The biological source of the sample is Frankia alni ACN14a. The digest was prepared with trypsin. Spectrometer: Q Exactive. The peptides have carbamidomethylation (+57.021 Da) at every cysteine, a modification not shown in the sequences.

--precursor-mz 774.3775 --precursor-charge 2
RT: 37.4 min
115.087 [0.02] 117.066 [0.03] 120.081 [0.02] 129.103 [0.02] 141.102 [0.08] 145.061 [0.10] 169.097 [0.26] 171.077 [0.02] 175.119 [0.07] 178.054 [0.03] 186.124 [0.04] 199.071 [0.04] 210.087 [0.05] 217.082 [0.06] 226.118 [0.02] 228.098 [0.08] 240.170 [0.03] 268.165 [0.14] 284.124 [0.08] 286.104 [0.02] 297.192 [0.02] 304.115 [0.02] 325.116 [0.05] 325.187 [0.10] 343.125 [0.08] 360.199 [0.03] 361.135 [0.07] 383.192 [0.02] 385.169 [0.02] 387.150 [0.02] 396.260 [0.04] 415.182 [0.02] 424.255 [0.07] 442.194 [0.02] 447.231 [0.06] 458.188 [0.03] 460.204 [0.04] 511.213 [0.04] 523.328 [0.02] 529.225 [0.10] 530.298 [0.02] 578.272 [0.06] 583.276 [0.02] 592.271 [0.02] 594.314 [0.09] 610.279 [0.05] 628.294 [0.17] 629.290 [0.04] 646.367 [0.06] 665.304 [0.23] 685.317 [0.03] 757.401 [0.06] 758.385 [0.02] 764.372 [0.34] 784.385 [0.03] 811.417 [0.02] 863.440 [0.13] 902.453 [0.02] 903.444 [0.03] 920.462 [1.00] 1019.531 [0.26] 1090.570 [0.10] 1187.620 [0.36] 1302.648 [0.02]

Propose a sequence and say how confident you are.
GSTDPAVGVVSMSGGAR
P(correct): 99%

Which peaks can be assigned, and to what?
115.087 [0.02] [n/a] 117.066 [0.03] [a2] 120.081 [0.02] [n/a] 129.103 [0.02] [n/a] 141.102 [0.08] [PA-CO internal] 145.061 [0.10] [b2] 169.097 [0.26] [PA internal] 171.077 [0.02] [n/a] 175.119 [0.07] [y1] 178.054 [0.03] [n/a] 186.124 [0.04] [n/a] 199.071 [0.04] [TD-H2O internal] 210.087 [0.05] [n/a] 217.082 [0.06] [TD internal] 226.118 [0.02] [n/a] 228.098 [0.08] [b3-H2O] 240.170 [0.03] [n/a] 268.165 [0.14] [PAV internal] 284.124 [0.08] [DPA internal] 286.104 [0.02] [STD-H2O internal] 297.192 [0.02] [n/a] 304.115 [0.02] [STD internal] 325.116 [0.05] [n/a] 325.187 [0.10] [PAVG internal] 343.125 [0.08] [b4-H2O] 360.199 [0.03] [y4] 361.135 [0.07] [b4] 383.192 [0.02] [DPAV internal] 385.169 [0.02] [TDPA internal] 387.150 [0.02] [n/a] 396.260 [0.04] [n/a] 415.182 [0.02] [n/a] 424.255 [0.07] [PAVGV internal] 442.194 [0.02] [n/a] 447.231 [0.06] [y5] 458.188 [0.03] [b5] 460.204 [0.04] [n/a] 511.213 [0.04] [b6-H2O] 523.328 [0.02] [PAVGVV internal] 529.225 [0.10] [b6] 530.298 [0.02] [n/a] 578.272 [0.06] [y6] 583.276 [0.02] [n/a] 592.271 [0.02] [n/a] 594.314 [0.09] [y13^2] 610.279 [0.05] [b7-H2O] 628.294 [0.17] [b7] 629.290 [0.04] [n/a] 646.367 [0.06] [n/a] 665.304 [0.23] [y7] 685.317 [0.03] [b8] 757.401 [0.06] [n/a] 758.385 [0.02] [n/a] 764.372 [0.34] [y8] 784.385 [0.03] [b9] 811.417 [0.02] [n/a] 863.440 [0.13] [y9] 902.453 [0.02] [y10-H2O] 903.444 [0.03] [y10-NH3] 920.462 [1.00] [y10] 1019.531 [0.26] [y11] 1090.570 [0.10] [y12] 1187.620 [0.36] [y13] 1302.648 [0.02] [y14]

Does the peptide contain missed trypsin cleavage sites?
Missed sites: 0.

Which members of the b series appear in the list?
b2, b4, b5, b6, b7, b8 and b9.

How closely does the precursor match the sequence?
Calculated m/z: 774.3778; error: -0.3 ppm.

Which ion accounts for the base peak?
m/z 920.462 is identified as y10, representing the last 10 residues (GVVSMSGGAR), charge 1+.